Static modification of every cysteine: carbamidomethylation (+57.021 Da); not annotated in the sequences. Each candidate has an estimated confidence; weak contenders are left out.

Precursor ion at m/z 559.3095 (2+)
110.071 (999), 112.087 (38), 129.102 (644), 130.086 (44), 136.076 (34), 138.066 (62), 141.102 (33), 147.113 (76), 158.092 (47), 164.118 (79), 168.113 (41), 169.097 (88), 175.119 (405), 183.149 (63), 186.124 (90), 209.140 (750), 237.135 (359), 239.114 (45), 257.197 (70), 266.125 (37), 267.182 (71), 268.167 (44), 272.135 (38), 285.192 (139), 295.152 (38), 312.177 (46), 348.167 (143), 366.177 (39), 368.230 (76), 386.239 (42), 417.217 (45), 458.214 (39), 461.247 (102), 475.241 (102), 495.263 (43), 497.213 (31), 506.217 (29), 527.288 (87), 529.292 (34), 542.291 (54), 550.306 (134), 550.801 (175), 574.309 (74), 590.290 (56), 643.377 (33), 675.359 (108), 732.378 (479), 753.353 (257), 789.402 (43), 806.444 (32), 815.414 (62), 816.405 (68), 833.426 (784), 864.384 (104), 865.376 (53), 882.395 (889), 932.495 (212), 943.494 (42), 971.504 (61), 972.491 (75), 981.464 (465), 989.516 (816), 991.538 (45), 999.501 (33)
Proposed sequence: KGVTGTVYHR
Certainty: almost certain, 99%
Also possible: nothing close
Mods: none | Elemental formula: C49H80N16O14 | Calculated monoisotopic mass: 1116.6040 Da | Precursor error: +0.4 ppm | Intensity explained: 55% | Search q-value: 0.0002 | Neutral mass: 1116.604 Da
Peak assignments: 110.071: imm. H, 112.087: imm. R-NH3, 136.076: imm. Y, 158.092: y1-NH3, 168.113: b2-H2O, 169.097: b2-NH3, 175.119: y1, 186.124: b2, 257.197: a3, 267.182: b3-H2O, 268.167: b3-NH3, 285.192: b3, 295.152: y2-NH3, 312.177: y2, 368.230: b4-H2O, 386.239: b4, 417.217: y7++, 458.214: y3-NH3, 475.241: y3, 495.263: y9++, 550.306: prec-H2O++, 550.801: prec-NH3++, 574.309: y4, 643.377: b7, 675.359: y5, 732.378: y6, 806.444: b8, 815.414: y7-H2O, 816.405: y7-NH3, 833.426: y7, 932.495: y8, 943.494: b9, 971.504: y9-H2O, 972.491: y9-NH3, 989.516: y9

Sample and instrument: For digestion, trypsin was used. Mass spectrometer: Orbitrap Exploris 480. Fragmentation method: HCD.